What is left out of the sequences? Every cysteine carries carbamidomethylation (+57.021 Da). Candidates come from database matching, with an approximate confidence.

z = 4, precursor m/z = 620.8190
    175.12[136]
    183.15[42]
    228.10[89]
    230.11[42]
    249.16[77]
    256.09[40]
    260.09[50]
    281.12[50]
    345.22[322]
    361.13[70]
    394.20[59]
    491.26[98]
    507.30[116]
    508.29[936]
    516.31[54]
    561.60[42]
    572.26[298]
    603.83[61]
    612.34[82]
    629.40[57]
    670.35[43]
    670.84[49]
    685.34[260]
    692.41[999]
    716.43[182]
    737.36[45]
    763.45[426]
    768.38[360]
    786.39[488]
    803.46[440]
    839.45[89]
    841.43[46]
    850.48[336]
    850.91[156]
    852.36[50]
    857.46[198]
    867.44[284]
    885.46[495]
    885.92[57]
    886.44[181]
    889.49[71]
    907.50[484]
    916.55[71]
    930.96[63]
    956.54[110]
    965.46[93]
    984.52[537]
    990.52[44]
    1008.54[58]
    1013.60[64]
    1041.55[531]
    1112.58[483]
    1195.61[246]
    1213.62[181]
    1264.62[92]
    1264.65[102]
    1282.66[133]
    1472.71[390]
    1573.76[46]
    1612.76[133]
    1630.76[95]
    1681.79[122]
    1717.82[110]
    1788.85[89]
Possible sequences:
1. DRYHLTVVGATSGDTGSAAIYGLR (confidence 99%)
Modified residues: none | Error: +0.5 ppm | Matched intensity: 76% | Backbone bonds with an ion: 16 of 23 | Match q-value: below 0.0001 | Protein's organism: Sordaria macrospora | Order not fixed by the main ion series: D1-H4, S12-D14, A19-I20, G22-L23
Peaks accounted for: 175.12 is y1, 230.11 is int(GAT), 260.09 is int(SGD), 345.22 is y3, 361.13 is int(TSGD), 491.26 is y4-NH3, 508.29 is y4, 572.26 is b4, 685.34 is b5, 692.41 is y6, 763.45 is y7, 768.38 is b6-H2O, 786.39 is b6, 850.48 is y8, 857.46 is a7, 867.44 is b7-H2O, 885.46 is b7, 885.92 is b18-H2O++, 889.49 is y9-H2O, 907.50 is y9, 984.52 is b8, 1008.54 is y10, 1041.55 is b9, 1112.58 is b10, 1195.61 is b11-H2O, 1213.62 is b11, 1282.66 is b12-H2O, 1472.71 is b14, 1573.76 is b15, 1612.76 is b16-H2O, 1717.82 is b17, 1788.85 is b18

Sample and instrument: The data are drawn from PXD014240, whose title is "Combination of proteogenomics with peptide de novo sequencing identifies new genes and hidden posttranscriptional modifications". The biological material was derived from Sordaria macrospora. Protease: trypsin.